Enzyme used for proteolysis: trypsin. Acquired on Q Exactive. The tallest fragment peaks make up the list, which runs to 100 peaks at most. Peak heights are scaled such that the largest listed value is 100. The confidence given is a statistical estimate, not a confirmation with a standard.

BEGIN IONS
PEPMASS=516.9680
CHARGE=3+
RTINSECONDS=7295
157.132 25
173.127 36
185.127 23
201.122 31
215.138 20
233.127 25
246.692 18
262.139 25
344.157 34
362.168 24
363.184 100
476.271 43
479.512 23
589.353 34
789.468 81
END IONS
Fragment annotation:
ion	m/z
y2 +DK	262.139
y3 +T	363.184
y4 +L	476.271
y5 +I	589.353
y7 +SL	789.468
b2 +LA	185.127
a2	157.132
internal IS-CO	173.127
internal IS	201.122
internal TI	215.138
internal PYT-H2O	344.157
internal PYT	362.168
Peptide: LAPYTTISLILTDK [90%]
Mods: none
Formula: C72H121N15O22
Precursor error: +0.7 ppm
Precursor neutral mass: 1547.882 Da
Order not fixed by the main ion series: L1-A2, P3-I7, S8-L9, D13-K14